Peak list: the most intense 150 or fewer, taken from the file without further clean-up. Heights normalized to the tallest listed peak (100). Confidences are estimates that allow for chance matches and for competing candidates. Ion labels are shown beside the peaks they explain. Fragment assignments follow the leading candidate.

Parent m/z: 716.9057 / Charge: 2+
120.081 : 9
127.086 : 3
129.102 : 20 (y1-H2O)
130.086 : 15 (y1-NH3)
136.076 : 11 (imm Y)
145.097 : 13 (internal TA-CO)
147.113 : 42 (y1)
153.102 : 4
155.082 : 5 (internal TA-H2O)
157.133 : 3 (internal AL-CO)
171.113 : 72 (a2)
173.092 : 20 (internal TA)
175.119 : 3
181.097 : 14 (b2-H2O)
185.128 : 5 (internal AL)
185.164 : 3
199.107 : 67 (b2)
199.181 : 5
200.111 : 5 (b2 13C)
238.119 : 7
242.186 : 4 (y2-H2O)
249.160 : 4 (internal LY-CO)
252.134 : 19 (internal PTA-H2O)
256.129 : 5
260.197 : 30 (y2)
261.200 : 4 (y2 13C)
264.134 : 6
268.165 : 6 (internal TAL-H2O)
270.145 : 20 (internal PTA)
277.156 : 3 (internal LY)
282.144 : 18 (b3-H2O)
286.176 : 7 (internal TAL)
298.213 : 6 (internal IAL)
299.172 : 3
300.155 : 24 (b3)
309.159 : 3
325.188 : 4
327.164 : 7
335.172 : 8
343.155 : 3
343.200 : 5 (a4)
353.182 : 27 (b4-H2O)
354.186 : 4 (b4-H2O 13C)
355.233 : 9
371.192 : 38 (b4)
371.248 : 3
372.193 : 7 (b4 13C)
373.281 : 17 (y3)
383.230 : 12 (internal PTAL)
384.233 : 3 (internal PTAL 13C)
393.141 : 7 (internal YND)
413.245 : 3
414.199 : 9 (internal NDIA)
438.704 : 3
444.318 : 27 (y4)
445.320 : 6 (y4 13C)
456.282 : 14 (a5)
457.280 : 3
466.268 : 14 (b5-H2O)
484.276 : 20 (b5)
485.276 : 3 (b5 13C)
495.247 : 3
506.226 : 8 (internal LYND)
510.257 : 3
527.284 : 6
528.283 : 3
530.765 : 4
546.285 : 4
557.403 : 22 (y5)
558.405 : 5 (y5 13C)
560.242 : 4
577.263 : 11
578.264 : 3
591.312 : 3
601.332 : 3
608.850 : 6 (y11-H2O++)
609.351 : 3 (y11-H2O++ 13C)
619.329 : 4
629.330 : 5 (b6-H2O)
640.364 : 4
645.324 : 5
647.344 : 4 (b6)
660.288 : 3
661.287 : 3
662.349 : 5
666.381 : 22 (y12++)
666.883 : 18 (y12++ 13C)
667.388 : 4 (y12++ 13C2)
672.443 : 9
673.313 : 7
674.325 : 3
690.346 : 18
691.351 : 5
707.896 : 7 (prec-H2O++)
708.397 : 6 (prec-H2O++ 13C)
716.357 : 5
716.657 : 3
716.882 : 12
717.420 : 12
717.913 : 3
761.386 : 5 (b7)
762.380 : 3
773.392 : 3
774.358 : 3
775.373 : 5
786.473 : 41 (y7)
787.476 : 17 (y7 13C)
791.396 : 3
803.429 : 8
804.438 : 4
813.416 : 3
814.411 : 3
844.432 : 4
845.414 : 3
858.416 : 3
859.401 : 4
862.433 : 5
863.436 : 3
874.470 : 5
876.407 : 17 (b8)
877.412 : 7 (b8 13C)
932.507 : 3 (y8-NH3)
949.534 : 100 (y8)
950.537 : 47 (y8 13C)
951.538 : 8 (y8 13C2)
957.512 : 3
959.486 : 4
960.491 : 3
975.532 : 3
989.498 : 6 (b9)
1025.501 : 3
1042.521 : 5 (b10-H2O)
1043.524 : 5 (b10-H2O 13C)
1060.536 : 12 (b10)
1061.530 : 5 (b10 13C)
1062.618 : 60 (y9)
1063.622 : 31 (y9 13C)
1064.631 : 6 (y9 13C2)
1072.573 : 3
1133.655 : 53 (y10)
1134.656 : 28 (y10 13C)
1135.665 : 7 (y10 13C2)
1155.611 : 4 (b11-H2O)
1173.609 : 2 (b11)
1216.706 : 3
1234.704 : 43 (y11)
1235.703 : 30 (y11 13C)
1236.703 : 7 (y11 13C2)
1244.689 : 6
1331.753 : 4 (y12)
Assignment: TPTALYNDIALLK
Match confidence: 99%
Next best: none found
Modified residues: none; Formula: C66H109N15O20; Calculated monoisotopic mass: 1431.7973 Da; Precursor error: -0.3 ppm; Bond coverage: 12 of 12; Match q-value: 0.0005; Measured neutral mass: 1431.797 Da; Specificity: one end was not made by the enzyme

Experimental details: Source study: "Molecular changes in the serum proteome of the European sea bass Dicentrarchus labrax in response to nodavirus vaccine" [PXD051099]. Taxonomy: Dicentrarchus labrax. The sample: material: blood serum. Digestion: trypsin. Source instrument: Orbitrap Exploris 480.